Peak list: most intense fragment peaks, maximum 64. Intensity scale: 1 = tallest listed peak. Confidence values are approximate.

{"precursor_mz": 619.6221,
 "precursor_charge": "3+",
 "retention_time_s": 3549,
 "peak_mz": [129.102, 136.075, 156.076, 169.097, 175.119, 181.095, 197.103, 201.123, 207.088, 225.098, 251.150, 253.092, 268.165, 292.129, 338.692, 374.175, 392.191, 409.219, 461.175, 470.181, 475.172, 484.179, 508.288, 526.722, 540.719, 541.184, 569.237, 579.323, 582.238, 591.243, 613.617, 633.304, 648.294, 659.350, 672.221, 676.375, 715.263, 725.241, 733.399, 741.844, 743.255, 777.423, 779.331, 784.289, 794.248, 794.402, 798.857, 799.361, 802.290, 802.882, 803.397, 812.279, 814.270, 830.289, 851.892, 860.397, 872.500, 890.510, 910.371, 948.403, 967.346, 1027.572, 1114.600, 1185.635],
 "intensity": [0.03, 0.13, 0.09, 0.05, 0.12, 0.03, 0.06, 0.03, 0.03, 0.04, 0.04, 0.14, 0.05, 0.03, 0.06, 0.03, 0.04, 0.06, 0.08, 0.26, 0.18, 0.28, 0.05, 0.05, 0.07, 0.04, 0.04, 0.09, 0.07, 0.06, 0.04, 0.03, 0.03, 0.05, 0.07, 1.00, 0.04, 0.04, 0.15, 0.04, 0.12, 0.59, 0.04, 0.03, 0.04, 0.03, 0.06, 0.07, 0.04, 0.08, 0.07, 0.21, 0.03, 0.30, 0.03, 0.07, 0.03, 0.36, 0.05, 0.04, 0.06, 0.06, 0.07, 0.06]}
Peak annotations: 136.075 [imm Y], 169.097 [internal PA], 175.119 [y1], 225.098 [a2], 251.150 [internal HL], 253.092 [b2], 268.165 [internal PAV], 338.692 [y6²⁺], 392.191 [y3-NH3], 409.219 [y3], 475.172 [b8-H2O²⁺], 484.179 [b8²⁺], 508.288 [y4], 540.719 [b9²⁺], 541.184 [b4], 579.323 [y5], 582.238 [b10-H2O²⁺], 591.243 [b10²⁺], 613.617 [parent-H2O³⁺], 659.350 [y6-NH3], 672.221 [b5], 676.375 [y6], 715.263 [a6], 725.241 [b6-H2O], 743.255 [b6], 777.423 [y7], 802.290 [a7], 802.882 [y14²⁺], 812.279 [b7-H2O], 830.289 [b7], 851.892 [y15-NH3²⁺], 860.397 [y15²⁺], 872.500 [y8-H2O], 890.510 [y8], 967.346 [b8], 1027.572 [y9], 1114.600 [y10], 1185.635 [y11]
Ranking:
1. HN(deam)NC(pam)MASHLTPAVYAR [0.99]
Mods: deamidation on N2 and propionamide on C4 | Formula: C78H121N25O24S2 | Theoretical neutral mass: 1855.8458 Da | Precursor error: -0.7 ppm | Matched intensity: 77% | Organism: Homo sapiens

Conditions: Taxonomy: Homo sapiens. Sample details: material: brain tissue, Brodmann area 39; extract: sarkosyl-insoluble fraction; clinical group: corticobasal degeneration. Enzyme: trypsin. Instrument: Q Exactive HF, HCD.